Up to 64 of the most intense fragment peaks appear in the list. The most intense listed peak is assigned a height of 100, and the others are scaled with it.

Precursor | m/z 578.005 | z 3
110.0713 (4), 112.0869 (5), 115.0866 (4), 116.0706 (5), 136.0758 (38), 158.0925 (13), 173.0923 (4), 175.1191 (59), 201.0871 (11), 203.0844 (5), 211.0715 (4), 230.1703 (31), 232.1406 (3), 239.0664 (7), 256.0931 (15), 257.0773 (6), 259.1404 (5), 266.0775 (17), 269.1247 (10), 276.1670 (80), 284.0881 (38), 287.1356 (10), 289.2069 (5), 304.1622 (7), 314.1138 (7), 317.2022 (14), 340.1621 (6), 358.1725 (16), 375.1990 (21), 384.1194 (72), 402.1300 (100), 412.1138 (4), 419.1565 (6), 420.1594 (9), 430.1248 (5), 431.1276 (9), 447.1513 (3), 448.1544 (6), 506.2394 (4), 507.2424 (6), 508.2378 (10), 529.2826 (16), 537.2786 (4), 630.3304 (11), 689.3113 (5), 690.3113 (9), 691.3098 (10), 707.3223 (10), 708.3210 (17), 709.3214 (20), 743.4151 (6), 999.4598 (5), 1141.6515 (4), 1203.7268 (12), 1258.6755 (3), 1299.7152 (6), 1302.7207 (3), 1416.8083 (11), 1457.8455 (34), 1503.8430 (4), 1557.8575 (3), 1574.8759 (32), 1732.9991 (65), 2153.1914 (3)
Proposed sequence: (+229.16)-SPDTILQK(+229.16)DTR
Reliability: 0.99
Modifications: a TMT 6/10/11-plex tag on the N-terminus and a TMT 6/10/11-plex tag on K8
Molecular formula: C69[13C]8H132N18[15N]2O24
Calculated monoisotopic mass: 1730.9932 Da
Explained intensity: 26%
Backbone bonds with an ion: 6 of 10
Taxon: Homo sapiens
Residues the ladder does not order: P2-D3, L6-D9
Peaks accounted for: [(175.1191, "y1+"), (276.1670, "y2+"), (1203.7268, "y8+"), (317.2022, "b1+"), (529.2826, "b3+"), (630.3304, "b4+"), (743.4151, "b5+"), (158.0925, "y1-NH3+"), (259.1404, "y2-NH3+"), (289.2069, "a1+"), (112.0869, "Imm-R-NH3"), (230.1703, "cleaved tag")]

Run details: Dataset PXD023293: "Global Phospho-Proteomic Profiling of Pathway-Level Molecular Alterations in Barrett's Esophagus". Sample species: Homo sapiens. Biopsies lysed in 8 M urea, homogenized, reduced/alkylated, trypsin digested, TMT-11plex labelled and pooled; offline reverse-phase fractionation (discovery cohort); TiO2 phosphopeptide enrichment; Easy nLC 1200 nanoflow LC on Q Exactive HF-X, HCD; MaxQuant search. Conditions of this sample: material: esophageal biopsy; multiplexed: Barrett's esophagus, paired adjacent normal and non-Barrett's control biopsies. Enzymatic digestion was performed using trypsin. Instrument of acquisition: Q Exactive HF-X. Fragment peaks have been charge-reduced to 1+ wherever their charge could be determined.